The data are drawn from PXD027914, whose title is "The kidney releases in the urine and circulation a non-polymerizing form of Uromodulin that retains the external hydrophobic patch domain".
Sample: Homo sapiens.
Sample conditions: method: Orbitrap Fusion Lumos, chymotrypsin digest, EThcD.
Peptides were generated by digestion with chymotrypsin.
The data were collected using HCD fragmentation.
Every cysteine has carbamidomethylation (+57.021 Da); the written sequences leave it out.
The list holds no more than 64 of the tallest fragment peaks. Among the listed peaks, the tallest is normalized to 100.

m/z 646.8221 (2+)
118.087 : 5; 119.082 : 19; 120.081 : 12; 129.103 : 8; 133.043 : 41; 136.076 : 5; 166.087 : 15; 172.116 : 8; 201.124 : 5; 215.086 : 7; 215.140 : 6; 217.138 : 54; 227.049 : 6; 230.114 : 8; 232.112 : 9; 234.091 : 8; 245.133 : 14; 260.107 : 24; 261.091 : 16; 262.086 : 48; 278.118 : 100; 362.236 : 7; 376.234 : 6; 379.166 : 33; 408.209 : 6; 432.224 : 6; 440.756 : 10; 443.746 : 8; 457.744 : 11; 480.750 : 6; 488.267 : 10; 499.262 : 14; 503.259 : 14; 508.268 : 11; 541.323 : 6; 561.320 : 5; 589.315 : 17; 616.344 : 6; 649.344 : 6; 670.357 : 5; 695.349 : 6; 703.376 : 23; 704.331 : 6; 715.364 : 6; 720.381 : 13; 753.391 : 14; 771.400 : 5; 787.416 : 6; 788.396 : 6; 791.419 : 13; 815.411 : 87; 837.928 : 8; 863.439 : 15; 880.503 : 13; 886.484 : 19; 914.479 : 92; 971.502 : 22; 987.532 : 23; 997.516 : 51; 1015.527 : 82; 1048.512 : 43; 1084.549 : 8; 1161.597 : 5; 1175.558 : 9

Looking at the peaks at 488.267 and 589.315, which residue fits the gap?
Taking the difference yields 101.048, in agreement with threonine (T), residue mass 101.048.

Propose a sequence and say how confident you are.
#1 MISRTPEVTCV [confident, 99%]

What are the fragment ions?
278.118 y2 | 914.479 b8 | 815.411 b7 | 1015.527 b9 | 217.138 a2 | 997.516 b9-H2O | 262.086 internal TC | 1048.512 y9 | 133.043 immonium C(cam) | 379.166 y3 | 260.107 y2-H2O | 987.532 a9 | 886.484 a8 | 589.315 b5 | 499.262 b9-H2O^2 | 245.133 b2 | 457.744 b8^2 | 508.268 b9^2 | 488.267 b4 | 1175.558 b10 | 234.091 internal TC-CO | 704.331 y6 | 787.416 a7 | 408.209 b7^2 | 201.124 internal IS | 561.320 a5 | 118.087 y1 | 1161.597 y10

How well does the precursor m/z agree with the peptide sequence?
Calculated m/z 646.8205 implies an error of +2.5 ppm.

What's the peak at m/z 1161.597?
The peak at m/z 1161.597 comes from y10, that is, the last 10 residues (ISRTPEVTCV), charge 1+.

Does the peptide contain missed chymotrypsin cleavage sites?
Missed cleavages: none.

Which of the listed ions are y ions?
y1, y2, y3, y6, y9 and y10.